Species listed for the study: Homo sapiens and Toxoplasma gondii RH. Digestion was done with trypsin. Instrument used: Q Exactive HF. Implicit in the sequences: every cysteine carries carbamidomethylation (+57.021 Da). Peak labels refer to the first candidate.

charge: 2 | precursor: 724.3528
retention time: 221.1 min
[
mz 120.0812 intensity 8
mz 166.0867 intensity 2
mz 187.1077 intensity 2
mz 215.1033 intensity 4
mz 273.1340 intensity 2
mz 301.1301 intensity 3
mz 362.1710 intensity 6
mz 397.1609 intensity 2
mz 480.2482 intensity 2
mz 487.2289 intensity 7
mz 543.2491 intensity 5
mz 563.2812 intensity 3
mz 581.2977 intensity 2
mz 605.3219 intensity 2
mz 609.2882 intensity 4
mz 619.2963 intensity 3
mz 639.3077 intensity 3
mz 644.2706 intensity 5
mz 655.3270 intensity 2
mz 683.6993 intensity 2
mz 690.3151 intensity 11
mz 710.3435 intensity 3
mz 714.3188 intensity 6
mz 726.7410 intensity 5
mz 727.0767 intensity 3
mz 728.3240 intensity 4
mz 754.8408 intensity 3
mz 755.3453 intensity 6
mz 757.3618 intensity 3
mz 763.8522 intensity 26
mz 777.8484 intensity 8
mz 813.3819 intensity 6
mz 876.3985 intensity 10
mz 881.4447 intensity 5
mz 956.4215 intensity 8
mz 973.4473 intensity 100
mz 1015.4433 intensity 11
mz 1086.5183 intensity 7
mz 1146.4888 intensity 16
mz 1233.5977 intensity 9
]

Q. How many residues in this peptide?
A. The peptide has 11 residues.

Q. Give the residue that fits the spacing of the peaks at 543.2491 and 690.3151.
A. The gap comes to 147.0660. The residue that fits is phenylalanine (F), residue mass 147.0684.

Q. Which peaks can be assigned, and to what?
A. 120.0812 (immonium F), 187.1077 (a2), 215.1033 (b2), 362.1710 (b3), 487.2289 (y7(2+)), 543.2491 (y4), 639.3077 (int PWFHA), 690.3151 (y5), 876.3985 (y6), 956.4215 (y7-17), 973.4473 (y7), 1086.5183 (y8), 1233.5977 (y9)

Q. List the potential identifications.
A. DVFLPWFHACR
Confidence in the match: 0.99
Alternatives: none in contention

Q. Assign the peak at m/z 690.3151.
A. What appears at m/z 690.3151 is y5, namely the last 5 residues (FHACR), charge 1+.

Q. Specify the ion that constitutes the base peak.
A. Peak at m/z 973.4473, assigned y7: the last 7 residues (PWFHACR), charge 1+.

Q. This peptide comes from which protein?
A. isoleucine--tRNA ligase (TGVEG_207640, A0A125YIP4, Toxoplasma gondii), residues 817 to 827; the same sequence is also encoded elsewhere (other genes: 1).

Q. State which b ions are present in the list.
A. b2 and b3.